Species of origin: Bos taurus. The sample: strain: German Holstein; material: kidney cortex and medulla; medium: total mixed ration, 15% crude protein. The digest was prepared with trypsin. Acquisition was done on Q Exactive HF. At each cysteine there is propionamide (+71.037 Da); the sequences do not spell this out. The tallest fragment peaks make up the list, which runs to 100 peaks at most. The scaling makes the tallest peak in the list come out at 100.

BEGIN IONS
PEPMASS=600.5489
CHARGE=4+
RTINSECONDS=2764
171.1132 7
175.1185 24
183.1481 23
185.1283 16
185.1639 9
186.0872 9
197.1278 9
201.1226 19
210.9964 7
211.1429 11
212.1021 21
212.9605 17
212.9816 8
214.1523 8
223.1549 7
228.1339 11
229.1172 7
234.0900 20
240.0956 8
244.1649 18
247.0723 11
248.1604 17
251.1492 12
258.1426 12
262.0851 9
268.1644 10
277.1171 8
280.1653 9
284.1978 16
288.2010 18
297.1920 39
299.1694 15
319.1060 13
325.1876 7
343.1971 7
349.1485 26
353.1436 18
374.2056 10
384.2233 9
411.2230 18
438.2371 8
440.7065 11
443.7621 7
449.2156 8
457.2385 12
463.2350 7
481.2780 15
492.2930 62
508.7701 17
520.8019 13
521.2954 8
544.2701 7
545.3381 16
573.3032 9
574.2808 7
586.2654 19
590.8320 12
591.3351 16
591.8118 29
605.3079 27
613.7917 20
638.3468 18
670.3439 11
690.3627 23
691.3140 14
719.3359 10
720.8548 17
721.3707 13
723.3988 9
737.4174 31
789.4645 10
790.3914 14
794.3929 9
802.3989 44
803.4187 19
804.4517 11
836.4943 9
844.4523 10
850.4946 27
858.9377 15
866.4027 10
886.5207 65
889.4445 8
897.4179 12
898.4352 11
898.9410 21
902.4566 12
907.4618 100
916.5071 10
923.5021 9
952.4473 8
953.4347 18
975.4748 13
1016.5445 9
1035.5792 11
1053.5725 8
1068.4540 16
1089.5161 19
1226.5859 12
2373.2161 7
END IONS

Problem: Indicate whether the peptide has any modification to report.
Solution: No modifications to list.

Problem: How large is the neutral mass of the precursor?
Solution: 2398.166 Da; that is (m/z − 1.00728) times 4.

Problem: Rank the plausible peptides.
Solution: CSGPGLPLYTLHNSNNDKELR [confident, 99%]

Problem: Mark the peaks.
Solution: 175.1185 y1, 288.2010 y2, 545.3381 y4, 975.4748 y8, 1089.5161 y9, 1226.5859 y10, 613.7917 y10^2+, 670.3439 y11^2+, 720.8548 y12^2+, 802.3989 y13^2+, 858.9377 y14^2+, 907.4618 y15^2+, 605.3079 y15^3+, 262.0851 b2, 319.1060 b3, 586.2654 b6, 898.9410 y15-NH3^2+, 234.0900 a2, 212.1021 internal-GPG, 268.1644 internal-PGL, 325.1876 internal-GPGL, 374.2056 internal-PLY

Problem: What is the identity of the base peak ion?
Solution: The signal at m/z 907.4618 corresponds to y15^2+, namely the last 15 residues (PLYTLHNSNNDKELR), charge 2+.

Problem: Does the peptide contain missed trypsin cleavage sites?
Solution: Missed cleavage count: 1; located after K18.